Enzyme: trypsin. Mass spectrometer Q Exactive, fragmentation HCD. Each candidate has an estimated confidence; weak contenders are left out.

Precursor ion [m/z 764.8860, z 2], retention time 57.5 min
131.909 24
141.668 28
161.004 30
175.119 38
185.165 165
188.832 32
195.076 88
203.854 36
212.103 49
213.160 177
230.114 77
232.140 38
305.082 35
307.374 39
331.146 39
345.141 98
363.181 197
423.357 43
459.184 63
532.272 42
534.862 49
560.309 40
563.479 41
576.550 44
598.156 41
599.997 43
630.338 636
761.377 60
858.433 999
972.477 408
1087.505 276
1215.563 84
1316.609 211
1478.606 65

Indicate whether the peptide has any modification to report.
No modifications to list.

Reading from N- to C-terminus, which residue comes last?
It is arginine (R).

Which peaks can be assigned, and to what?
- 175.119: y1 +R
- 232.140: y2 +G
- 363.181: y3 +M
- 630.338: y6 +PAV
- 761.377: y7 +M
- 858.433: y8 +P
- 972.477: y9 +N
- 1087.505: y10 +D
- 1215.563: y11 +Q
- 1316.609: y12 +T
- 213.160: b2 +VL
- 185.165: a2
- 212.103: NP internal
- 230.114: TQ internal
- 345.141: TQD internal
- 459.184: TQDN internal

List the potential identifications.
VLTQDNPMPAVMGR (99%)